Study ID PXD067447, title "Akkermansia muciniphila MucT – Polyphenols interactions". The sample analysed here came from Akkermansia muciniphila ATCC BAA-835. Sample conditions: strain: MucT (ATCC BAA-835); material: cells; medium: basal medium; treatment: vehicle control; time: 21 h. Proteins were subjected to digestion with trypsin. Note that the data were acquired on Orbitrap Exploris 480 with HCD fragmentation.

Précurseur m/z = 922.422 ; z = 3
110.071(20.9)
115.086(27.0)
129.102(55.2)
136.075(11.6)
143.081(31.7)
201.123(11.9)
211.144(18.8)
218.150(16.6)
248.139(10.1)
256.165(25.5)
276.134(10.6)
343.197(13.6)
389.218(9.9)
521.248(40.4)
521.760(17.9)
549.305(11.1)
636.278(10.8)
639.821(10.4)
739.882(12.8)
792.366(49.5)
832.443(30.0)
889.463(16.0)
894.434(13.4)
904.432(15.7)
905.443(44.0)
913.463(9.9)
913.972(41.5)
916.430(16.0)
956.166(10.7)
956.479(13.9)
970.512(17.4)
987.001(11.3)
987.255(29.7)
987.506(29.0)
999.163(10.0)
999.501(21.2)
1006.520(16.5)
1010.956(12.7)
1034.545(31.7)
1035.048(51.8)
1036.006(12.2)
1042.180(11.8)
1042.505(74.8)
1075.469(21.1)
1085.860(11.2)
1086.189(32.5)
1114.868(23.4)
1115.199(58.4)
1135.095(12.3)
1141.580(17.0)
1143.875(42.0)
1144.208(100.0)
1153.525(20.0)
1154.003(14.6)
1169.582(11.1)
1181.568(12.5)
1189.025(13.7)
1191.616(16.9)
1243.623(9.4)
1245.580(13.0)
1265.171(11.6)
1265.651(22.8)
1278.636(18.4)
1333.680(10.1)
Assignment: QFLAGVEAQYDSESAYSNMKEELR (0.90)
Modifications: none; Chemical formula: C119H181N31O43S; Intensity explained: 10%; Protein: FeS assembly protein SufB (Amuc_0488, B2UNV6); Species: Akkermansia muciniphila
Annotation:
110.071(20.9) "?"
115.086(27.0) "?"
129.102(55.2) "?"
136.075(11.6) "imm(Y)"
143.081(31.7) "?"
201.123(11.9) "?"
211.144(18.8) "?"
218.150(16.6) "?"
248.139(10.1) "a2+"
256.165(25.5) "?"
276.134(10.6) "b2+"
343.197(13.6) "?"
389.218(9.9) "b3+"
521.248(40.4) "?"
521.760(17.9) "?"
549.305(11.1) "?"
636.278(10.8) "?"
639.821(10.4) "?"
739.882(12.8) "?"
792.366(49.5) "?"
832.443(30.0) "?"
889.463(16.0) "?"
894.434(13.4) "?"
904.432(15.7) "?"
905.443(44.0) "?"
913.463(9.9) "?"
913.972(41.5) "?"
916.430(16.0) "p-H2O+++"
956.166(10.7) "?"
956.479(13.9) "?"
970.512(17.4) "?"
987.001(11.3) "?"
987.255(29.7) "?"
987.506(29.0) "?"
999.163(10.0) "?"
999.501(21.2) "?"
1006.520(16.5) "?"
1010.956(12.7) "y17++"
1034.545(31.7) "?"
1035.048(51.8) "?"
1036.006(12.2) "?"
1042.180(11.8) "?"
1042.505(74.8) "?"
1075.469(21.1) "y18++"
1085.860(11.2) "?"
1086.189(32.5) "?"
1114.868(23.4) "?"
1115.199(58.4) "?"
1135.095(12.3) "?"
1141.580(17.0) "?"
1143.875(42.0) "?"
1144.208(100.0) "?"
1153.525(20.0) "y20++"
1154.003(14.6) "?"
1169.582(11.1) "y9+"
1181.568(12.5) "?"
1189.025(13.7) "y21++"
1191.616(16.9) "?"
1243.623(9.4) "?"
1245.580(13.0) "y22++"
1265.171(11.6) "?"
1265.651(22.8) "?"
1278.636(18.4) "?"
1333.680(10.1) "?"
Likely also present: AALSSMEEAEHFNSLGALYGKTVHVHLGVDTGMGR, 4+, precursor 921.95. Ions: 143.081 b2+; 256.165 b3+; 343.197 b4+; 521.248 y5+; 636.278 y6+; 792.366 y8+; 1042.505 y10+; 1141.580 y11+; 1278.636 y12+